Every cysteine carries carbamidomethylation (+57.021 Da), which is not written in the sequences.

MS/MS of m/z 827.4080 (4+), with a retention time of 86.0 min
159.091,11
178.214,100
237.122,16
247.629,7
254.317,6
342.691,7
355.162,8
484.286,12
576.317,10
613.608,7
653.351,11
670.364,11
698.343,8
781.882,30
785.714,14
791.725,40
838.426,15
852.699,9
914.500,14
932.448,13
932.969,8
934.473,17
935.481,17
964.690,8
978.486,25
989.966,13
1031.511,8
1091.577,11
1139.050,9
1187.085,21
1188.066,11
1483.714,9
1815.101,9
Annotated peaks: 576.317: y(5), 978.486: y(9), 1091.577: y(10), 781.882: y(15)^2+, 838.426: y(16)^2+, 932.448: y(18)^2+, 989.966: y(19)^2+, 1187.085: y(23)^2+, 791.725: y(23)^3+, 934.473: b(6), 1031.511: b(7), 1483.714: b(12)-NH3, 237.122: a(2), 484.286: internal K[GG]QI, 670.364: internal WK[GG]QI, 159.091: W immonium, 935.481: b(6) isotope
Proposed peptides:
- TYWK[GG]QIPPTVDGMLGGYGHISSIDINSSR (prob. 90%)
Calculated monoisotopic mass: 3305.6139 Da | Matched intensity: 54% | Bonds covered: 9 of 28 | Source protein: N-terminal Xaa-Pro-Lys N-methyltransferase 1 (NTMT1, Q9BV86) | Residues: 18-46 | Measured neutral mass: 3305.603 Da | Order not shown by the fragments: T1-I6, P8-V10, G12-M13, G15-H19, S21-D24, I25-R29

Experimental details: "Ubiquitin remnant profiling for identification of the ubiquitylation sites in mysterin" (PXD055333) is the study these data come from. The sample was obtained from Homo sapiens. Recorded for this sample: strain: HEK293T; material: cells; genotype: mysterin RING finger mutant (H4014N) overexpression; extract: K-ε-GG ubiquitin remnant peptide enrichment. The peptides come from proteins digested with trypsin. Precursors were fragmented using HCD; instrument: Orbitrap Fusion Lumos.